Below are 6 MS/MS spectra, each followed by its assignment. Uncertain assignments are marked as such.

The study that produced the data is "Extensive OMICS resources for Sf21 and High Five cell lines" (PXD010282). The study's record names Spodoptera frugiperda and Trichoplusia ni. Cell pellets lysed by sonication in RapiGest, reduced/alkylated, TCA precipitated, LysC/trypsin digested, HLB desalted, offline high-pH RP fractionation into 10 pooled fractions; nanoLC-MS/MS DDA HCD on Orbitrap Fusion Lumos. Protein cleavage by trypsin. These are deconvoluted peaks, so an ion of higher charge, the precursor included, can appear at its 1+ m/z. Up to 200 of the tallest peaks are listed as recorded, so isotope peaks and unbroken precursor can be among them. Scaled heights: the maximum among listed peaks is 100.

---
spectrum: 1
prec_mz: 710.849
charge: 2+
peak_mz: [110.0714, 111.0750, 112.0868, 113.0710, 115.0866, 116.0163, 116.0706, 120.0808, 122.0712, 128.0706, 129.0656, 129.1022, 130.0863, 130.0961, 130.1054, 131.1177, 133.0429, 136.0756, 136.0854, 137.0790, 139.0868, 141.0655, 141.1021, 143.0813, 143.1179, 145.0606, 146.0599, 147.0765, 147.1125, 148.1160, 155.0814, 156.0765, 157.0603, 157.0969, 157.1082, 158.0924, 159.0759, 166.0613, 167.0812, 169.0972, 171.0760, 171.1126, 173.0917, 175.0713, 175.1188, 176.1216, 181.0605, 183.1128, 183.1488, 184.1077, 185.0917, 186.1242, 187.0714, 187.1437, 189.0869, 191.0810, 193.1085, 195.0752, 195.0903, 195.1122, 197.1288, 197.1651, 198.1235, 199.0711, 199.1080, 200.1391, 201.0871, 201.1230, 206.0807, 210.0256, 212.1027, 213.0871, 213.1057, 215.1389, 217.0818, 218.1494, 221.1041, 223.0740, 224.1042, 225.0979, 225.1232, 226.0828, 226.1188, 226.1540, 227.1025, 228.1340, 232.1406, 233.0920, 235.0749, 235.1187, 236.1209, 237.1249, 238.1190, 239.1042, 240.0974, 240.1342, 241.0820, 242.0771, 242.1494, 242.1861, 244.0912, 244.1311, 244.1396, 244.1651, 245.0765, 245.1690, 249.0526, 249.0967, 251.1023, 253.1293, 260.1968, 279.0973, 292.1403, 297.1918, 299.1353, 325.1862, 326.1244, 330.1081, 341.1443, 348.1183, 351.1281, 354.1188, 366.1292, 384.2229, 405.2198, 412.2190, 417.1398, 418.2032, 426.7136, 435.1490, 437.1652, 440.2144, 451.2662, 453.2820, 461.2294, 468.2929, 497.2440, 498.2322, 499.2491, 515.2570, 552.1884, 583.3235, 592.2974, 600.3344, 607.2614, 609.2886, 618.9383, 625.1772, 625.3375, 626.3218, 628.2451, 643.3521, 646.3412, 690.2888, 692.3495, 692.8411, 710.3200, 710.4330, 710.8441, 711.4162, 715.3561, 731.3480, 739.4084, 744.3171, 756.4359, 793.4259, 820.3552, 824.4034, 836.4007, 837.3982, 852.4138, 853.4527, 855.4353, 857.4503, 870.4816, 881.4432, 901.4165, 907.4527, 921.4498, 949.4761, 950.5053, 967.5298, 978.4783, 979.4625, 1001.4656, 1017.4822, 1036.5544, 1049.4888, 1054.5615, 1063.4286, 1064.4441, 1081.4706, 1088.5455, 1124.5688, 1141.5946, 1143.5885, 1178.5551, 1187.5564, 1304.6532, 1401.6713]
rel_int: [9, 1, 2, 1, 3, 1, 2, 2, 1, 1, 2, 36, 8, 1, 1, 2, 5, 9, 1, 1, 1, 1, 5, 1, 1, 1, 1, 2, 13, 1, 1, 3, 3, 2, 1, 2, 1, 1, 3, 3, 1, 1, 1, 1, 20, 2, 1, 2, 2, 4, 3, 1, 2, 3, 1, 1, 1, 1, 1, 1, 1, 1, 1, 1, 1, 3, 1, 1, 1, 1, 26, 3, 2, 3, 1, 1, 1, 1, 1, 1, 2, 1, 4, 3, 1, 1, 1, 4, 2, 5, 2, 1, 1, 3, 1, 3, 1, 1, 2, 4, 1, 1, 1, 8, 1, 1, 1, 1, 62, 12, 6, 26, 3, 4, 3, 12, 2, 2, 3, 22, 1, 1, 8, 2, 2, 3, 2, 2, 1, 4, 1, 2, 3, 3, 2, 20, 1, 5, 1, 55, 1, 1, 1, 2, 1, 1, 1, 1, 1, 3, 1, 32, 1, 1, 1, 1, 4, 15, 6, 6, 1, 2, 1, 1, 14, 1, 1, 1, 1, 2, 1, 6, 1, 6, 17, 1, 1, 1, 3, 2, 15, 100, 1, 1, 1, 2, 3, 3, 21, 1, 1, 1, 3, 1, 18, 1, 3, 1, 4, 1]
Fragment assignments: 175.1188 is y1 +R, 418.2032 is y3 +NE, 515.2570 is y4 +P, 643.3521 is y5 +K, 756.4359 is y6 +I, 870.4816 is y7 +N, 967.5298 is y8 +P, 1054.5615 is y9 +S, 1141.5946 is y10 +S, 1304.6532 is y11 +Y, 279.0973 is b2 +DY, 366.1292 is b3 +S, 157.1082 is y1-H2O, 158.0924 is y1-NH3, 497.2440 is y4-H2O, 498.2322 is y4-NH3, 625.3375 is y5-H2O, 626.3218 is y5-NH3, 739.4084 is y6-NH3, 853.4527 is y7-NH3, 950.5053 is y8-NH3, 1036.5544 is y9-H2O, 1124.5688 is y10-NH3, 348.1183 is b3-H2O, 435.1490 is b4-H2O, 251.1023 is a2, 147.0765 is int SS-CO, 157.0603 is int SS-H2O, 157.0969 is int SP-CO, 167.0812 is int SP-H2O, 175.0713 is int SS, 184.1077 is int PN-CO, 185.0917 is int SP, 200.1391 is int NI-CO, 212.1027 is int PN, 226.0828 is int NE-H2O, 226.1540 is int KP, 228.1340 is int NI, 242.1861 is int IK, 244.0912 is int NE, 299.1353 is int SPN, 325.1862 is int PNI, 341.1443 is int PNE, 412.2190 is int SPNI, 453.2820 is int PNIK, 112.0868 is immonium R-NH3, 136.0756 is immonium Y, 137.0790 is immonium Y M+1, 176.1216 is y1 M+1, 213.1057 is int PN M+1
Proposed peptide: DYSSPNIKPNER picked at isotope +1
Confidence in the match: near certain, 99%
Elemental formula: C60H94N18O22 | Explained intensity: 62%

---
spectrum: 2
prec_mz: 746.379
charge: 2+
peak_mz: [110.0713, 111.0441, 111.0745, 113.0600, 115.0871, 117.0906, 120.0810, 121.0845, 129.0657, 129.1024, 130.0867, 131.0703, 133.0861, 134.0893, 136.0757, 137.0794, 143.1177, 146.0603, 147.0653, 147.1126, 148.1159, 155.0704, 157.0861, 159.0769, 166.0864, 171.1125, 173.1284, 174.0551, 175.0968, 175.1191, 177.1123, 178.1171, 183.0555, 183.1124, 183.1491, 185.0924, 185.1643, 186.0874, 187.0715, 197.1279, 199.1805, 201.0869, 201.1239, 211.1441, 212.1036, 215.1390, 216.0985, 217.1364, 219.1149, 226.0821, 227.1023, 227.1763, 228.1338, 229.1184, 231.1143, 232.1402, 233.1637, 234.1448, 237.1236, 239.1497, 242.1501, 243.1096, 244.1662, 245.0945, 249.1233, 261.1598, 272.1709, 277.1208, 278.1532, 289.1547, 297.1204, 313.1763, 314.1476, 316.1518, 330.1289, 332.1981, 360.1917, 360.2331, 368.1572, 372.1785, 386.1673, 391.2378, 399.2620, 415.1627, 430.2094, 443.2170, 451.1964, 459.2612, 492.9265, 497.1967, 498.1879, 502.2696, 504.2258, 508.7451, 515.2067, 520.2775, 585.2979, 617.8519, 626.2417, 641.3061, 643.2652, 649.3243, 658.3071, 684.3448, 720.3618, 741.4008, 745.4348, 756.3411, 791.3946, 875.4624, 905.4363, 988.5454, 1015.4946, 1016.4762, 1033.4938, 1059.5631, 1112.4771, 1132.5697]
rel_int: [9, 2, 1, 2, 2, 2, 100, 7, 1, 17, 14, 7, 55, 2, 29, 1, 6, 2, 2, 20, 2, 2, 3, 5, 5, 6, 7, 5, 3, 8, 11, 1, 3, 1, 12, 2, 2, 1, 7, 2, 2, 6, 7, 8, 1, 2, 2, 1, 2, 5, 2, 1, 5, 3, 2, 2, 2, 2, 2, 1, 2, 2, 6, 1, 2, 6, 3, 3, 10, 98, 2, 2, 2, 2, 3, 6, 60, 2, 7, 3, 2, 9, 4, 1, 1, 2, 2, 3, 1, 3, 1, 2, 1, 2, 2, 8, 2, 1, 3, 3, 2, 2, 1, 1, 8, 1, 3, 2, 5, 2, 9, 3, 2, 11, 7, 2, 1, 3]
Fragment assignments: 147.1126 is y1 +K, 278.1532 is y2 +M, 391.2378 is y3 +L, 520.2775 is y4 +E, 649.3243 is y5 +E, 720.3618 is y6 +A, 791.3946 is y7 +A, 905.4363 is y8 +N, 1033.4938 is y9 +Q, 1132.5697 is y10 +V, 289.1547 is b2 +(+27.99)-LF, 360.1917 is b3 +A, 459.2612 is b4 +V, 129.1024 is y1-H2O, 130.0867 is y1-NH3, 502.2696 is y4-H2O, 1015.4946 is y9-H2O, 1016.4762 is y9-NH3, 508.7451 is y9-NH3²⁺, 684.3448 is b6-NH3, 261.1598 is a2, 332.1981 is a3, 143.1177 is int AV-CO, 171.1125 is int AV, 186.0874 is int NA, 201.0869 is int AE, 219.1149 is int FA, 228.1338 is int VQ, 243.1096 is int QN, 314.1476 is int QNA, 330.1289 is int AEE, 372.1785 is int EEL, 386.1673 is int NAAE, 443.2170 is int AEEL, 120.0810 is immonium F, 121.0845 is immonium F M+1, 148.1159 is y1 M+1
Proposed peptide: (+27.99)-LFAVQNAAEELMK
Confidence in the match: very likely, 90%
Elemental formula: C66H106N16O21S | Explained intensity: 59%

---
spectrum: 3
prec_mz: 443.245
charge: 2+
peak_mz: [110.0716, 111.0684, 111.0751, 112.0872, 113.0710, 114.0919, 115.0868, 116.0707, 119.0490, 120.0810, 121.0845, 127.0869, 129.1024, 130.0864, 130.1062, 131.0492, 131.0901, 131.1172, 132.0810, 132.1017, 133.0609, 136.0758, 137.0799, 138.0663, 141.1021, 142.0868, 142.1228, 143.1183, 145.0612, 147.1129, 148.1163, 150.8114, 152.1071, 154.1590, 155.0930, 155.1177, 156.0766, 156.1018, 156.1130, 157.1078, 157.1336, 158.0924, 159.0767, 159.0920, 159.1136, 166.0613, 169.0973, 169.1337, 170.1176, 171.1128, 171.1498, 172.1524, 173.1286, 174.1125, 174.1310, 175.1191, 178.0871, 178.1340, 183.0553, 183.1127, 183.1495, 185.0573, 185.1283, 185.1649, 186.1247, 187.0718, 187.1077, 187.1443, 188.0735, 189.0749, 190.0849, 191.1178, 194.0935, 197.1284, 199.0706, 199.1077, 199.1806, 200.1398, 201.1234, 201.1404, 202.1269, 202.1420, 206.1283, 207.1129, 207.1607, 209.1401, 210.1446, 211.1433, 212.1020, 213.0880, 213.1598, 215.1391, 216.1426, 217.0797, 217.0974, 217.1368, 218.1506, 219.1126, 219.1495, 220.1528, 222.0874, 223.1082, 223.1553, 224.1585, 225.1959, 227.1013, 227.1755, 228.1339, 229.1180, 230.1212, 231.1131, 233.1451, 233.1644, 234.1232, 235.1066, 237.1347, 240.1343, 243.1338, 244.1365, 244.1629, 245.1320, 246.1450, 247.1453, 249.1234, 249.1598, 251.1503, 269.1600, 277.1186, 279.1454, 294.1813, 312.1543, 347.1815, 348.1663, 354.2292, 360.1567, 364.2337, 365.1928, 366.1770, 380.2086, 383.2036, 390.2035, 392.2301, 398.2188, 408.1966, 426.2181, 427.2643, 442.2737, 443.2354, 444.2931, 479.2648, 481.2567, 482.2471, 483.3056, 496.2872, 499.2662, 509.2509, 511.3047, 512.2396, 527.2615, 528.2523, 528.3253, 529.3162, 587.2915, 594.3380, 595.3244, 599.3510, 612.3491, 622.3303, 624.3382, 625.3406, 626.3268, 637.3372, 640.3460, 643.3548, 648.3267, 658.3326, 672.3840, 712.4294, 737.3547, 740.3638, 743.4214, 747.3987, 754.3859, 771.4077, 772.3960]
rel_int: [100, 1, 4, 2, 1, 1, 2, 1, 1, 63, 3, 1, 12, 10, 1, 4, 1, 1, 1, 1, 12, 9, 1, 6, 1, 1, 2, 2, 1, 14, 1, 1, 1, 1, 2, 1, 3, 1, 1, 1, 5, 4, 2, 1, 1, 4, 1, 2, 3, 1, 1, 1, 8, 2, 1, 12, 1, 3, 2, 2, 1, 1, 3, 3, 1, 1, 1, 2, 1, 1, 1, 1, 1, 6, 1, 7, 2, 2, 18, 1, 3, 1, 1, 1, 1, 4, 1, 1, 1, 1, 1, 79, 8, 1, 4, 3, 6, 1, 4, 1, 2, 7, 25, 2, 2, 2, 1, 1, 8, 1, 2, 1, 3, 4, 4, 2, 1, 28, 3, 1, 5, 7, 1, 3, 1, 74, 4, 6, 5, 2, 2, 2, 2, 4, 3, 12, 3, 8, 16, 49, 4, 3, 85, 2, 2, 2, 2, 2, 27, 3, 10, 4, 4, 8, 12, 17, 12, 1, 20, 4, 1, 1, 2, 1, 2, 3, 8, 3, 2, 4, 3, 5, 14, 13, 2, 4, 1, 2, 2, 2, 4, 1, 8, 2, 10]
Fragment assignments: 133.0609 is y1 +N, 246.1450 is y2 +L, 383.2036 is y3 +H, 496.2872 is y4 +L, 643.3548 is y5 +F, 772.3960 is y6 +E, 243.1338 is b2 +IE, 390.2035 is b3 +F, 640.3460 is b5 +LH, 228.1339 is y2-H2O, 229.1180 is y2-NH3, 365.1928 is y3-H2O, 366.1770 is y3-NH3, 479.2648 is y4-NH3, 240.1343 is y4-NH3²⁺, 626.3268 is y5-NH3, 754.3859 is y6-H2O, 622.3303 is b5-H2O, 215.1391 is a2, 612.3491 is a5, 223.1553 is int LH-CO, 249.1234 is int EF-CO, 251.1503 is int LH, 277.1186 is int EF, 364.2337 is int LHL, 398.2188 is int FLH, 511.3047 is int FLHL, 527.2615 is int EFLH, 110.0716 is immonium H, 120.0810 is immonium F, 111.0751 is immonium H M+1, 121.0845 is immonium F M+1, 216.1426 is a2 M+1, 224.1585 is int LH-CO M+1, 230.1212 is y2-NH3 M+1, 244.1365 is b2 M+1
Proposed peptide: IEFLHLN
Confidence in the match: near certain, 99%
Elemental formula: C42H64N10O11 | Explained intensity: 62% | Cleavage: one end was not made by the enzyme

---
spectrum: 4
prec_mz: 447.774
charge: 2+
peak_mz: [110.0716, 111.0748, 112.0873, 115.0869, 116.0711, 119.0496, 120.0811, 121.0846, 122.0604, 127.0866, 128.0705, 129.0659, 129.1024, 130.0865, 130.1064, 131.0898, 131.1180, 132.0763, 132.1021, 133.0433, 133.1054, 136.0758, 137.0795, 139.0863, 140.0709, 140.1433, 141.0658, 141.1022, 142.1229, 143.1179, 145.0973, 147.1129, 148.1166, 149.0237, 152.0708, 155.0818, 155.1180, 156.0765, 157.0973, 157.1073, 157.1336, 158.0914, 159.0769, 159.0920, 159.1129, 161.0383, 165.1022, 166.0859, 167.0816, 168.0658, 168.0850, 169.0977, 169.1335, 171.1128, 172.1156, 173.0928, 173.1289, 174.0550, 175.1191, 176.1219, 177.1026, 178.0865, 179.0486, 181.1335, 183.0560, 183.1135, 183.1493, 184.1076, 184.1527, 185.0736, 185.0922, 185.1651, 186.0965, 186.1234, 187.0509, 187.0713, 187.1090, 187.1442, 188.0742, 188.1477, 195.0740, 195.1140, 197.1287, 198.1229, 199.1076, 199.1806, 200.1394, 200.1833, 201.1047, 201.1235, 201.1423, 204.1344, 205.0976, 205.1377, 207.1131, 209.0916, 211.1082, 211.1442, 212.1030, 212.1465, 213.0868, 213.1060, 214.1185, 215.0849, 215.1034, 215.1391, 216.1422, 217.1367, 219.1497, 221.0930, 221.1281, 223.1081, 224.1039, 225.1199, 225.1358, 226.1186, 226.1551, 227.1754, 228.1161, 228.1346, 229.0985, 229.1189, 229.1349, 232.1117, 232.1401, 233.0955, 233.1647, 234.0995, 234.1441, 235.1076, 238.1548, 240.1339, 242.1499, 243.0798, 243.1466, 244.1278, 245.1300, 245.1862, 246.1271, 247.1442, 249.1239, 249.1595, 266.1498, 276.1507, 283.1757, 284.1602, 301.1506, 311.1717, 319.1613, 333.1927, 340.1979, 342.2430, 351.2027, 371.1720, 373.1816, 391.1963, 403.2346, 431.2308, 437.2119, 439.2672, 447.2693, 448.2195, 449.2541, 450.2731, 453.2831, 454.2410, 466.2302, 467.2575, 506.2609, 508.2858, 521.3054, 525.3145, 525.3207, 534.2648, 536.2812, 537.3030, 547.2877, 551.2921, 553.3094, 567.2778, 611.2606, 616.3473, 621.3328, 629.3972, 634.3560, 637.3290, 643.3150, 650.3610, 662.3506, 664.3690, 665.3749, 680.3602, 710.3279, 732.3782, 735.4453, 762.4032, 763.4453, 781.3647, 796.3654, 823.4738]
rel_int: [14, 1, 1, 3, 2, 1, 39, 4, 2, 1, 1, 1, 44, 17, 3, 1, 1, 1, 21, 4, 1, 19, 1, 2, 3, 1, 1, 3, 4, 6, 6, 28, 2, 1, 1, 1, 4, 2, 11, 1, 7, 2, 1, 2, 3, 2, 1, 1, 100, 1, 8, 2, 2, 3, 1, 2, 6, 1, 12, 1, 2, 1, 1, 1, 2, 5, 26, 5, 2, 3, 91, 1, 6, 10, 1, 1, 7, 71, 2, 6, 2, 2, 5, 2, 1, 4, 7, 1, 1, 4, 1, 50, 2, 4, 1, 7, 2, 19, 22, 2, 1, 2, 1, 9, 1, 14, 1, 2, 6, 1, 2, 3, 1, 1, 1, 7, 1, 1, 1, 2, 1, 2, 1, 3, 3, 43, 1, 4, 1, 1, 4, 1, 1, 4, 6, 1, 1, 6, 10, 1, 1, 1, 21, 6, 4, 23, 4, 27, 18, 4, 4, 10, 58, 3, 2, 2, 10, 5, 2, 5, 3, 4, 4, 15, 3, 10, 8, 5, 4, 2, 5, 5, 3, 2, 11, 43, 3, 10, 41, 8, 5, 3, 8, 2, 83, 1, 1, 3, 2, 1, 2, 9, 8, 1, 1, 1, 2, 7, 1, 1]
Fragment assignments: 132.1021 is y1 +L, 245.1862 is y2 +L, 342.2430 is y3 +P, 243.1466 is b2 +NK, 340.1979 is b3 +P, 454.2410 is b4 +N, 553.3094 is b5 +V, 650.3610 is b6 +P, 763.4453 is b7 +L, 227.1754 is y2-H2O, 225.1358 is b2-H2O, 226.1186 is b2-NH3, 437.2119 is b4-NH3, 536.2812 is b5-NH3, 525.3145 is a5, 133.1054 is y1 M+1
Proposed peptide: NKPNVPLL
Confidence in the match: likely, 75%

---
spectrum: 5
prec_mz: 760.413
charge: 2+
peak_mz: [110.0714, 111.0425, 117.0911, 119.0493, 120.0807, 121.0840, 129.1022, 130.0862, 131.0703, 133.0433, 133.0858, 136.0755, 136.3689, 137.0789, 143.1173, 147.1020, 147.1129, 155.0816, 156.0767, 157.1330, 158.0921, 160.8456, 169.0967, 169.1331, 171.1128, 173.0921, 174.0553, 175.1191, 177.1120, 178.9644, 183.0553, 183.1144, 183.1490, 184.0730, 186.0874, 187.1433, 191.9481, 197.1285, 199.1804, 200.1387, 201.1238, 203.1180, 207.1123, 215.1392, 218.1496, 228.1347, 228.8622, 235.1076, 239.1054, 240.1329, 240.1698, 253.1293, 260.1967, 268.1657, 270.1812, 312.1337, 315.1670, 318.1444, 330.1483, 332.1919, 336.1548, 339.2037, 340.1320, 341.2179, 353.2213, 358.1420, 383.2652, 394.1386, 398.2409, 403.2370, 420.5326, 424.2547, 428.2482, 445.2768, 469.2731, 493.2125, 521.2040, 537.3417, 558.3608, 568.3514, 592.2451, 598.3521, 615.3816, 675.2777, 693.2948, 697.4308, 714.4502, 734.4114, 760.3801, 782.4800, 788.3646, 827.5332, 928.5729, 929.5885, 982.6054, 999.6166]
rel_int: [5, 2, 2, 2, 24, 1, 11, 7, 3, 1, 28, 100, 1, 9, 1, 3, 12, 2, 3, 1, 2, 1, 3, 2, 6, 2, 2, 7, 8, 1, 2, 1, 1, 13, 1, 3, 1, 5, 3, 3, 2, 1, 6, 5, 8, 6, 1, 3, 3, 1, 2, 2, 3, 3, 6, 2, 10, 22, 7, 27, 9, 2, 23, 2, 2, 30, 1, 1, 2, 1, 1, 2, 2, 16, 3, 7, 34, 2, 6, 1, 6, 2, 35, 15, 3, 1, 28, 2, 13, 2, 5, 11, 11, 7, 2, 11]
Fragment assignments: 147.1129 is y1 +K, 218.1496 is y2 +A, 332.1919 is y3 +N, 445.2768 is y4 +L, 558.3608 is y5 +L, 615.3816 is y6 +G, 714.4502 is y7 +V, 827.5332 is y8 +L, 928.5729 is y9 +T, 999.6166 is y10 +A, 358.1420 is b3 +C(+39.99)TI, 521.2040 is b4 +Y, 592.2451 is b5 +A, 693.2948 is b6 +T, 129.1022 is y1-H2O, 130.0862 is y1-NH3, 200.1387 is y2-H2O, 201.1238 is y2-NH3, 315.1670 is y3-NH3, 428.2482 is y4-NH3, 598.3521 is y6-NH3, 340.1320 is b3-H2O, 675.2777 is b6-H2O, 788.3646 is b7-H2O, 330.1483 is a3, 493.2125 is a4, 143.1173 is int GL-CO, 155.0816 is int AT-H2O, 158.0921 is int NA-CO, 171.1128 is int GL, 173.0921 is int AT, 186.0874 is int NA, 187.1433 is int TI-CO, 197.1285 is int TI-H2O, 207.1123 is int YA-CO, 215.1392 is int TI, 228.1347 is int LN, 235.1076 is int YA, 270.1812 is int LVG, 318.1444 is int YAT-H2O, 336.1548 is int YAT, 341.2179 is int LLN, 383.2652 is int LVGL, 398.2409 is int GLLN, 136.0755 is immonium Y, 137.0789 is immonium Y M+1
Proposed peptide: C(+39.99)TIYATLVGLLNAK
Confidence in the match: likely, 70%

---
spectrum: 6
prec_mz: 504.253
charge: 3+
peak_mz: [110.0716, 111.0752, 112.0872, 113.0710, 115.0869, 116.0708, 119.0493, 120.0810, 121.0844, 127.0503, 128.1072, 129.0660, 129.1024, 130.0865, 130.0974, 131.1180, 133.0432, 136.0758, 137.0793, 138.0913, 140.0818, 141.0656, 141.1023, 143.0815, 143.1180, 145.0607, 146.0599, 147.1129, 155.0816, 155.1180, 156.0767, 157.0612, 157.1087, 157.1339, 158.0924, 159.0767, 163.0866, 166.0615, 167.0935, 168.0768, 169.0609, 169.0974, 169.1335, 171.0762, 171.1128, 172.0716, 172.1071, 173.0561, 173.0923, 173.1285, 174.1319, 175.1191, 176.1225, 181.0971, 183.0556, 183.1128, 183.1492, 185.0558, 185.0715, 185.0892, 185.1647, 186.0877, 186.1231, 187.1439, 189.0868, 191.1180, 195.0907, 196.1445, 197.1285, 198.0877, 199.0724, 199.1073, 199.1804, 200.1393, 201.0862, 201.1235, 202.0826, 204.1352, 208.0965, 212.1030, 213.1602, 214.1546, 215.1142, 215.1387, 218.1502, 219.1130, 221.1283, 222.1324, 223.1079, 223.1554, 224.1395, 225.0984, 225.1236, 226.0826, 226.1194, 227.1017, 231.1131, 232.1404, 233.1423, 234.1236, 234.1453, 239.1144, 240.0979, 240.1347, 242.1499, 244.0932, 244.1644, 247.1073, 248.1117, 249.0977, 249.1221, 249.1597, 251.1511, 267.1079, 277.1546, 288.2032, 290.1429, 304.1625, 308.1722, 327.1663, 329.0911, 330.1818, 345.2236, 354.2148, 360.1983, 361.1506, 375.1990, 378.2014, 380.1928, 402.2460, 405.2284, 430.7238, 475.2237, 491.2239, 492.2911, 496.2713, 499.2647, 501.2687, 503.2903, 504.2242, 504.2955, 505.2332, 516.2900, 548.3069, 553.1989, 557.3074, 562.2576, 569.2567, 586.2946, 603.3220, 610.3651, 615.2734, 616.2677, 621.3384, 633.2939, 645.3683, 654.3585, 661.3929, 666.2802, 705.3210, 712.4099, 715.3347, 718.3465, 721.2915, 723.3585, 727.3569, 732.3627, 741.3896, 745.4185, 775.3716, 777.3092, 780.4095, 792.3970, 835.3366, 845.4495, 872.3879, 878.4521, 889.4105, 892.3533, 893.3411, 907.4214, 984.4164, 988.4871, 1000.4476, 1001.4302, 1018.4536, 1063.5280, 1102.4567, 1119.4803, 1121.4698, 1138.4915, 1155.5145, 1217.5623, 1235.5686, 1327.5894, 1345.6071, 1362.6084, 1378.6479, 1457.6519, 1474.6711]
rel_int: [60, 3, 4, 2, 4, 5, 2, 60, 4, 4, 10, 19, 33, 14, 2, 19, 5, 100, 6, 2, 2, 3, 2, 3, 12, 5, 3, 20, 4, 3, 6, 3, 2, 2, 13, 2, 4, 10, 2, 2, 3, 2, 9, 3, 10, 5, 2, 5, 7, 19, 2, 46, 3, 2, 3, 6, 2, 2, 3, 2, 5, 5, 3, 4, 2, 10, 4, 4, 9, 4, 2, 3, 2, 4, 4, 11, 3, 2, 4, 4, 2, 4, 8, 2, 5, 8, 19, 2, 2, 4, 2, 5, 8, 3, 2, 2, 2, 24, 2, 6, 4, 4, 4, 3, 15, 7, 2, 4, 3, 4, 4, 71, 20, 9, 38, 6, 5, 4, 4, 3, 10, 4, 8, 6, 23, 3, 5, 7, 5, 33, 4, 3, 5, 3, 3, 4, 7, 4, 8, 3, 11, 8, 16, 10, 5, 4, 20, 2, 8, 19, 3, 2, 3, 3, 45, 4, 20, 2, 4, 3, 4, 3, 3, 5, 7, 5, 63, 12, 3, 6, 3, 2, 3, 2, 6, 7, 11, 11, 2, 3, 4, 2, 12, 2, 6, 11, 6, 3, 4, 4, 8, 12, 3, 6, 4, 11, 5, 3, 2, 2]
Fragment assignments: 175.1191 is y1 +R, 232.1404 is y2 +G, 345.2236 is y3 +I, 402.2460 is y4 +G, 516.2900 is y5 +N, 603.3220 is y6 +S, 718.3465 is y7 +D, 775.3716 is y8 +G, 889.4105 is y9 +N, 1018.4536 is y10 +E, 1155.5145 is y11 +H, 242.1499 is b2 +LQ, 492.2911 is b4 +IH, 621.3384 is b5 +E, 792.3970 is b7 +NG, 907.4214 is b8 +D, 157.1087 is y1-H2O, 158.0924 is y1-NH3, 215.1142 is y2-NH3, 499.2647 is y5-NH3, 586.2946 is y6-NH3, 872.3879 is y9-NH3, 1000.4476 is y10-H2O, 1001.4302 is y10-NH3, 1138.4915 is y11-NH3, 569.2567 is y11-H2O²⁺, 1378.6479 is y13-H2O, 224.1395 is b2-H2O, 225.1236 is b2-NH3, 214.1546 is a2, 380.1928 is int IHE, 110.0716 is immonium H, 112.0872 is immonium R-NH3, 111.0752 is immonium H M+1, 176.1225 is y1 M+1, 233.1423 is y2 M+1
Proposed peptide: LQIHENGDSNGIGR picked at isotope +1
Confidence in the match: toss-up, 50%
Competing matches: LQLHENGDSNGIGR picked at isotope +1 - toss-up, 50%
These differ only by I and L, which have the same mass.